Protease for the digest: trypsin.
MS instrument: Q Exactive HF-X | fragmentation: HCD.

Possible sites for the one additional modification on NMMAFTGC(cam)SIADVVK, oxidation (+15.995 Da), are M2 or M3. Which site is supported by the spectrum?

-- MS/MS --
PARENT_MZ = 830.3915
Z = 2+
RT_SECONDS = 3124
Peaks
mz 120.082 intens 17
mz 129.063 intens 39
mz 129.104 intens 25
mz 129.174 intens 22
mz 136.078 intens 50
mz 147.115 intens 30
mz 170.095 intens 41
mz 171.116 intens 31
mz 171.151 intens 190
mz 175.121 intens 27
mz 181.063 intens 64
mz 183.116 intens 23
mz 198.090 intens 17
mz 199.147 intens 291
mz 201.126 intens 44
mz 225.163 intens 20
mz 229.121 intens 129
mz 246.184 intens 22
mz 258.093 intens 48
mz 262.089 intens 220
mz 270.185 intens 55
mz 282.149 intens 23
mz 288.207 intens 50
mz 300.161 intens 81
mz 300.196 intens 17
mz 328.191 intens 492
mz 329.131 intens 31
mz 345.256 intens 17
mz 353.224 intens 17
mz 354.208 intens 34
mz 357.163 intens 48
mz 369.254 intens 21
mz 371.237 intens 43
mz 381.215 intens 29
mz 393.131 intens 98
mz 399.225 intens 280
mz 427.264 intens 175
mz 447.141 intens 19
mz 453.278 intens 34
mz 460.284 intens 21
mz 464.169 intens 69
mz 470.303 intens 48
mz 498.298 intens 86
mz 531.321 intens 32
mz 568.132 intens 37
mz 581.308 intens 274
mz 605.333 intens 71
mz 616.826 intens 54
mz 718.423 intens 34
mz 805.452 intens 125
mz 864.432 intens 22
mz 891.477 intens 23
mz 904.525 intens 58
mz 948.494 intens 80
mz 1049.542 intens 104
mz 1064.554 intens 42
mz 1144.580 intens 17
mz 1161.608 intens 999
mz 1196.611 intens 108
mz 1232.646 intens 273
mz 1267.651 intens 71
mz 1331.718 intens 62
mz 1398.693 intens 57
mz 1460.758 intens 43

The site turns out to be M2: NM(ox)MAFTGC(cam)SIADVVK. b2 at 262.089 and y13 at 1398.693 can be explained by M2 but not by M3.

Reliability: very strong, 99%
Annotation:
- 120.08: imm(F)
- 129.10: y1-H2O
- 147.12: y1
- 198.09: b2-CH4SO
- 246.18: y2
- 262.09: b2
- 329.13: b3-CH4SO
- 345.26: y3
- 393.13: b3
- 447.14: b4-NH3
- 460.28: y4
- 464.17: b4
- 531.32: y5
- 891.48: y8
- 948.49: y9
- 1049.54: y10
- 1196.61: y11
- 1267.65: y12
- 1398.69: y13
Likely interfering peptide: VVEVAPC(cam)VSISTELR/2 at m/z 829.95, with y1 175.12, b2 199.15, y2 288.21, b3 328.19, b5 498.30, y5 605.33, y6 718.42, y7 805.45, y8 904.53, y9 1064.55, y10 1161.61, y11 1232.65, y12 1331.72, y13 1460.76